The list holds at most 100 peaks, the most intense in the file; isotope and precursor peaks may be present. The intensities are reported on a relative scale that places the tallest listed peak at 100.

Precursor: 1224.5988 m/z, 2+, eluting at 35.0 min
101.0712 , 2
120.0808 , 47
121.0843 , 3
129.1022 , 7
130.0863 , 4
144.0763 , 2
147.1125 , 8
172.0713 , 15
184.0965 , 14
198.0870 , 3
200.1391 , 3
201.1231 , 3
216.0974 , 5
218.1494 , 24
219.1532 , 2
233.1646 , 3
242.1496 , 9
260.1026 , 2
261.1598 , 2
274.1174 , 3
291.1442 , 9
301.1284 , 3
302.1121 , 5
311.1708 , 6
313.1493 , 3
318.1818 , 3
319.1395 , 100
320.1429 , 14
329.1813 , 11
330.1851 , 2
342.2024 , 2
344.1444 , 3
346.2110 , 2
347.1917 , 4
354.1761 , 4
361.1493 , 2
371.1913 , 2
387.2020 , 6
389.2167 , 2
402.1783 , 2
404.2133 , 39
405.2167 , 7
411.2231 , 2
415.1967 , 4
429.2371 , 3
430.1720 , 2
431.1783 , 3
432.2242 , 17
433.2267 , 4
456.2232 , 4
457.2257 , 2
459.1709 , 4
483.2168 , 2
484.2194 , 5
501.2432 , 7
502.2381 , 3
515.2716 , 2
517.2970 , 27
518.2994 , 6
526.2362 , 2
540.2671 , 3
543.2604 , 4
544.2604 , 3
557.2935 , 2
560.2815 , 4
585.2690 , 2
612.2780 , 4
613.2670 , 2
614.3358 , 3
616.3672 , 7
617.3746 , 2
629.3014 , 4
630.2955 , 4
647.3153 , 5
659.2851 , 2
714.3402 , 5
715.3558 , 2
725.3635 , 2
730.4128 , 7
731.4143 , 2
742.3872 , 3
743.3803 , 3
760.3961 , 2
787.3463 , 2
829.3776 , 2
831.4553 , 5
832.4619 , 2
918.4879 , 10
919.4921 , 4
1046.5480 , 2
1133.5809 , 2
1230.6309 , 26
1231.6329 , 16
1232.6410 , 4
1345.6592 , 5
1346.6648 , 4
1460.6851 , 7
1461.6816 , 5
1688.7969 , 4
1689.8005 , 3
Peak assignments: 147.11 y1 +K, 218.15 y2 +A, 347.19 y3 +E, 404.21 y4 +G, 517.30 y5 +L, 616.37 y6 +V, 730.41 y7 +N, 831.46 y8 +T, 918.49 y9 +S, 1046.55 y10 +Q, 1133.58 y11 +S, 1230.63 y12 +P, 1345.66 y13 +D, 1460.69 y14 +D, 1688.80 y15 +K(succ), 172.07 b2 +NG, 319.14 b3 +F, 432.22 b4 +I, 560.28 b5 +Q, 647.32 b6 +S, 760.40 b7 +L, 129.10 y1-H2O, 130.09 y1-NH3, 200.14 y2-H2O, 201.12 y2-NH3, 329.18 y3-H2O, 301.13 b3-H2O, 302.11 b3-NH3, 415.20 b4-NH3, 543.26 b5-NH3, 629.30 b6-H2O, 742.39 b7-H2O, 144.08 a2, 291.14 a3, 198.09 internal QS-H2O, 216.10 internal QS, 233.16 internal FI-CO, 242.15 internal IQ, 261.16 internal FI, 313.15 internal PSQ, 318.18 internal GFI, 342.20 internal LK(succ), 344.14 internal K(succ)D, 371.19 internal LGEA, 389.22 internal FIQ, 411.22 internal SLK(succ)-H2O, 429.24 internal SLK(succ), 457.23 internal LK(succ)D, 459.17 internal K(succ)DD, 544.26 internal SLK(succ)D, 557.29 internal QSLK(succ), 101.07 imm Q, 120.08 imm F, 121.08 imm F 13C, 219.15 y2 13C, 320.14 b3 13C, 330.19 y3-H2O 13C, 405.22 y4 13C, 433.23 b4 13C, 518.30 y5 13C, 617.37 y6 13C, 731.41 y7 13C, 832.46 y8 13C, 919.49 y9 13C, 1231.63 y12 13C, 1232.64 y12 13C2, 1346.66 y13 13C, 1461.68 y14 13C, 1689.80 y15 13C
Sequence: NGFIQSLK(succ)DDPSQSTNVLGEAK (99%)
Modified residues: succinylation on K8; Formula: C104H166N28O40; Calculated monoisotopic mass: 2447.1816 Da; Matched intensity: 84%; From protein: Immunoglobulin G-binding protein A (spa, P38507); Position in protein: 123-144; Taxon: Staphylococcus aureus; Measured neutral mass: 2447.183 Da; Order not fixed by the main ion series: N1-G2

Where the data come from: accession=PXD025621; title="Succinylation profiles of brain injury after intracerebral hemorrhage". This one is from Mus musculus. The study asks how lysine succinylation of brain proteins changes after intracerebral hemorrhage in mice. Hemorrhage was induced by collagenase injection into the left striatum, with saline-injected sham controls. Brain tissue was taken 3 days later for label-free quantitative succinylproteomics, with three biological replicates per group. Sample conditions: strain: C57BL/6; material: brain tissue; treatment: sham (saline injection); time: 3 days after surgery; extract: succinyllysine-enriched peptides. Proteins were proteolysed with trypsin. For these measurements the instrument was Q Exactive HF and fragmentation was done by HCD.